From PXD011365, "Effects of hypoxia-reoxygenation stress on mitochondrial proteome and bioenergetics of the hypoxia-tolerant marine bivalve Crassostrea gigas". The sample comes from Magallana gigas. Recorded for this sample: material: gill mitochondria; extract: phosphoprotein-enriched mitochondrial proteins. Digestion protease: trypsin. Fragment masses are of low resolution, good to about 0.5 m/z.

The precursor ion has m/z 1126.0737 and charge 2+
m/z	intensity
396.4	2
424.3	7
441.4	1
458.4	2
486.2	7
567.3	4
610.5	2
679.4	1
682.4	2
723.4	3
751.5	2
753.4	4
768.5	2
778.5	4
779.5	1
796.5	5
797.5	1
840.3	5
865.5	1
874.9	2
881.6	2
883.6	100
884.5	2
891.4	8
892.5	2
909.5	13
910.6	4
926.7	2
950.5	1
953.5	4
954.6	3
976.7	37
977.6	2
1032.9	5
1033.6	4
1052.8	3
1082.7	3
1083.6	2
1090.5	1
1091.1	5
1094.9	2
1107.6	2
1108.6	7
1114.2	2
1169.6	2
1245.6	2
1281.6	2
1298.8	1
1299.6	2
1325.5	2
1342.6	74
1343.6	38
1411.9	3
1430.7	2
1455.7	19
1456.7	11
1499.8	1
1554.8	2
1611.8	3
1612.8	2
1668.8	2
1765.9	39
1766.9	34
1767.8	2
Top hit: SVLWPGGVIPYELSADTFGSR - 99%
PTMs: none
Theoretical neutral mass: 2250.1321 Da
Intensity explained: 84%
Bonds covered: 13 of 20
Species: Magallana gigas
Neutral mass: 2250.133 Da
Fragment matches:
396.4	2	n/a
424.3	7	n/a
441.4	1	n/a
458.4	2	a4
486.2	7	b4
567.3	4	y5
610.5	2	n/a
679.4	1	n/a
682.4	2	n/a
723.4	3	n/a
751.5	2	n/a
753.4	4	y7
768.5	2	n/a
778.5	4	b8-H2O
779.5	1	b8-H2O 13C
796.5	5	b8
797.5	1	b8 13C
840.3	5	y8
865.5	1	n/a
874.9	2	n/a
881.6	2	n/a
883.6	100	y17++
884.5	2	n/a
891.4	8	b9-H2O
892.5	2	b9-H2O 13C
909.5	13	b9
910.6	4	b9 13C
926.7	2	n/a
950.5	1	n/a
953.5	4	y9
954.6	3	y9 13C
976.7	37	y18++
977.6	2	n/a
1032.9	5	n/a
1033.6	4	n/a
1052.8	3	n/a
1082.7	3	n/a
1083.6	2	n/a
1090.5	1	n/a
1091.1	5	n/a
1094.9	2	n/a
1107.6	2	n/a
1108.6	7	n/a
1114.2	2	n/a
1169.6	2	b11
1245.6	2	y11
1281.6	2	n/a
1298.8	1	n/a
1299.6	2	n/a
1325.5	2	n/a
1342.6	74	y12
1343.6	38	y12 13C
1411.9	3	b13
1430.7	2	n/a
1455.7	19	y13
1456.7	11	y13 13C
1499.8	1	n/a
1554.8	2	y14
1611.8	3	y15
1612.8	2	y15 13C
1668.8	2	y16
1765.9	39	y17
1766.9	34	y17 13C
1767.8	2	n/a